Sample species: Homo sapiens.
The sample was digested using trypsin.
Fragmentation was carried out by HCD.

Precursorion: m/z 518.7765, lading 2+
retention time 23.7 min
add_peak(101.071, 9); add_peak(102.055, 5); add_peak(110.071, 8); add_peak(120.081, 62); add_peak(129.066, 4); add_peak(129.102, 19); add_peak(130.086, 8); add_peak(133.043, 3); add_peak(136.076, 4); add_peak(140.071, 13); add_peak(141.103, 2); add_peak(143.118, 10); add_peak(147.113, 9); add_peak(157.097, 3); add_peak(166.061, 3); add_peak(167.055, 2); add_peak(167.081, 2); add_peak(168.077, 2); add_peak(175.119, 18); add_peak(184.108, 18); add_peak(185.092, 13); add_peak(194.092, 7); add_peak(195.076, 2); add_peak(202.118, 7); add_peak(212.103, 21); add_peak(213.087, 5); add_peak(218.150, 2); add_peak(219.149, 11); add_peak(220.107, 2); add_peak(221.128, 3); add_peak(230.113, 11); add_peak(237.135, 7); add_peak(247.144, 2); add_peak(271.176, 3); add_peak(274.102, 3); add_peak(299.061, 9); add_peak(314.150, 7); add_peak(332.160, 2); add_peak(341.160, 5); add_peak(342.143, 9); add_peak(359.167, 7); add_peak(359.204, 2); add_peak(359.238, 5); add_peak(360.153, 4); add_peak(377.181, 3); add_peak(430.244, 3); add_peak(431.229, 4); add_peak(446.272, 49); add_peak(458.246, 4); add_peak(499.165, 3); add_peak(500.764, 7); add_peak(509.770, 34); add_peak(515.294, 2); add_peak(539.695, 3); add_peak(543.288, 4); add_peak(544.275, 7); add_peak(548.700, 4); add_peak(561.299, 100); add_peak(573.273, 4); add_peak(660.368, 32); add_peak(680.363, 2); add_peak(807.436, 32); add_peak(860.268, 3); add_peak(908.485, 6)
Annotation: 175.119 = y1+ +R | 359.238 = y3+ +AI | 446.272 = y4+ +S | 561.299 = y5+ +N[Deamidated] | 660.368 = y6+ +V | 807.436 = y7+ +F | 908.485 = y8+ +T | 230.113 = b2+ +QT | 377.181 = b3+ +F | 271.176 = y2-NH3+ | 543.288 = y5-H2O+ | 544.275 = y5-NH3+ | 212.103 = b2-H2O+ | 213.087 = b2-NH3+ | 360.153 = b3-NH3+ | 101.071 = a1+ | 202.118 = a2+ | 509.770 = p-H2O++ | 219.149 = int(FV-CO) | 247.144 = int(FV) | 274.102 = int(N[Deamidated]SA) | 120.081 = immonium F
Peptide call: QTFVN[Deamidated]SAIR, probability 99%
Formula: C45H73N13O15
Calculated mass: 1035.5349 Da
Precursor mass error: +3.4 ppm
Share of listed intensity explained: 65%
Neutral mass: 1035.538 Da